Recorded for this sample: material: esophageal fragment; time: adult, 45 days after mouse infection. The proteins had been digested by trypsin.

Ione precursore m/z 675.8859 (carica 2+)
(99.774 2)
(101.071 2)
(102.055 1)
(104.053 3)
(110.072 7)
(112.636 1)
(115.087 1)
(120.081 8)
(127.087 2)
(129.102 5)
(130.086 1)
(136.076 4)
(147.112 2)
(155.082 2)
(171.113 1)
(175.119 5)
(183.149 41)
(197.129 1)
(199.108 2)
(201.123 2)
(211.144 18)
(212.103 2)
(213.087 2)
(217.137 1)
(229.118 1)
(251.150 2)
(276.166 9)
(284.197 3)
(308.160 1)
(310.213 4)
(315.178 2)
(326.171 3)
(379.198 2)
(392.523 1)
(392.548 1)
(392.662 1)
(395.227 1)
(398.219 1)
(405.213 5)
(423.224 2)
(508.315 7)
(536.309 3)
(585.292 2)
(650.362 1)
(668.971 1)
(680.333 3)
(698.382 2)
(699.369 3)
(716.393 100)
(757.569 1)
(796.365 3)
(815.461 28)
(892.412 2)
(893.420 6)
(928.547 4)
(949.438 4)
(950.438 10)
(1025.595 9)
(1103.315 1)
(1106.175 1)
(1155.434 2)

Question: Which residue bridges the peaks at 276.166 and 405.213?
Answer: Here the gap is 129.047, a match for glutamate (E) with its residue mass of 129.043.

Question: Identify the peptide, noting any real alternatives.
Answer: [-17.0265]-QITPIVPTIETR, very strong

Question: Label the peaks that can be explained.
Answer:
175.119: y1
276.166: y2
405.213: y3
716.393: y6
815.461: y7
928.547: y8
1025.595: y9
326.171: b3
423.224: b4
536.309: b5
698.382: y6-18
699.369: y6-17
308.160: b3-18
197.129: a2
395.227: a4
508.315: a5
171.113: TP-28 internal
183.149: PI-28 internal
199.108: TP internal
211.144: PI internal
310.213: PIV internal
101.071: immonium Q
102.055: immonium E

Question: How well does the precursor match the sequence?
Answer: Error in ppm: +1.3 (calculated m/z 675.8850).

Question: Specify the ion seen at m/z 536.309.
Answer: For m/z 536.309, the assignment is b5: the first 5 residues (QITPI), charge 1+.

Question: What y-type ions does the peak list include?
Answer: y1, y2, y3, y6, y7, y8 and y9.